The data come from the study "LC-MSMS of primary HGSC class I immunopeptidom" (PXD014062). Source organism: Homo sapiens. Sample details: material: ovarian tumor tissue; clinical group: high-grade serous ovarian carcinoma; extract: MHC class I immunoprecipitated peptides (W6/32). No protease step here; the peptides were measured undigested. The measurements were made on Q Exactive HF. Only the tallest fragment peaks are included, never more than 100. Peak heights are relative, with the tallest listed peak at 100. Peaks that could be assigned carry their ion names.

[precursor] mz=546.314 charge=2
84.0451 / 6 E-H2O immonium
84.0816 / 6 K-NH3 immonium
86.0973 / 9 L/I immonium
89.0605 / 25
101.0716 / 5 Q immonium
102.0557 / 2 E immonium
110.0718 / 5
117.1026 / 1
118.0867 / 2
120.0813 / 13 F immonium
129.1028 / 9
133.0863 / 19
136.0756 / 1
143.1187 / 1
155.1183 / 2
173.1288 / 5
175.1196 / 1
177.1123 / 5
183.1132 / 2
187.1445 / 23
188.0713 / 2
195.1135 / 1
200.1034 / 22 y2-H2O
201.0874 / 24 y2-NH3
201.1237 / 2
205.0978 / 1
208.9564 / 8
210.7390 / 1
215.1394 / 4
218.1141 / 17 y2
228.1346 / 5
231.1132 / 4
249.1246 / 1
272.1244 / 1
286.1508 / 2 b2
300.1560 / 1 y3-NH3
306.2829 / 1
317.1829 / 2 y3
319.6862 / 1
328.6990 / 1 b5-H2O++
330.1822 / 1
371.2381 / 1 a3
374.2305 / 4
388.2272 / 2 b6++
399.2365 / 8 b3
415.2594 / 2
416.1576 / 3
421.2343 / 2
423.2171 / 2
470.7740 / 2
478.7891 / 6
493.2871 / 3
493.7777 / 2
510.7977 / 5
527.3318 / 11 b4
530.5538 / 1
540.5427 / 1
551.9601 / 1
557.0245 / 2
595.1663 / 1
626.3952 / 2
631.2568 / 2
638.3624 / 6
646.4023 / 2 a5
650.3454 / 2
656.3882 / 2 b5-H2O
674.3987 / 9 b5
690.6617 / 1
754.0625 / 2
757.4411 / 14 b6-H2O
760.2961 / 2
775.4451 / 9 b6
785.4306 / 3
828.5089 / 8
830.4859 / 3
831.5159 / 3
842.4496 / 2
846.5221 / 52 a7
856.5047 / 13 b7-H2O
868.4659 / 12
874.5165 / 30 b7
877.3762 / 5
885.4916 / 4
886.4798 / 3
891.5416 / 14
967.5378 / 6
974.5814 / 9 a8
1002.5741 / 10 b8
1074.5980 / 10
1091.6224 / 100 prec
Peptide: REIKFTVQA - 99%
PTMs: none
Chemical formula: C49H82N14O14
Calculated mass: 1090.6135 Da
Explained intensity: 59%
Order not fixed by the main ion series: R1-E2